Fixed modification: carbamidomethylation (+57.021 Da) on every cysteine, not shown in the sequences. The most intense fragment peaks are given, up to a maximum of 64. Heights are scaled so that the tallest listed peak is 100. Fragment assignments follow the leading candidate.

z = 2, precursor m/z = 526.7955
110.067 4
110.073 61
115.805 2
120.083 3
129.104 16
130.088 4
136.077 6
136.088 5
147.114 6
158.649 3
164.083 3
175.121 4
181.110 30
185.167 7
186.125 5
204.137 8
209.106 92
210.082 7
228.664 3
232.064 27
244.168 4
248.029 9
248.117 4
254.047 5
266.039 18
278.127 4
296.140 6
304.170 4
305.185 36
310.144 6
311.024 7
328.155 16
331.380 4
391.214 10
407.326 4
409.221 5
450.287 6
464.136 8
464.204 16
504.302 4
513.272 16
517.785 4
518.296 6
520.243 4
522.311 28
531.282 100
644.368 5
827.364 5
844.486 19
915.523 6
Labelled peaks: y1 at 147.114 | y2 at 204.137 | y3 at 305.185 | y5 at 531.282 | y6 at 644.368 | y8 at 844.486 | y9 at 915.523 | b2 at 209.106 | b3 at 296.140 | b4 at 409.221 | b5 at 522.311 | y1-H2O at 129.104 | y1-NH3 at 130.088 | y2-H2O at 186.125 | y5-H2O at 513.272 | b3-H2O at 278.127 | b4-H2O at 391.214 | b5-H2O at 504.302 | a2 at 181.110 | parent-H2O++ at 517.785 | int. PET-H2O at 310.144 | int. PET at 328.155 | imm. H at 110.073
Top hit: HASLIPETGK
Estimated confidence: high
Calculated mass: 1051.5662 Da | From protein: Bone morphogenetic protein 4 (BMP4, P12644) | Residues: 23-32 | Order not fixed by the main ion series: P6-E7

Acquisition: The sample material stems from Homo sapiens. Note that fragmentation was by HCD.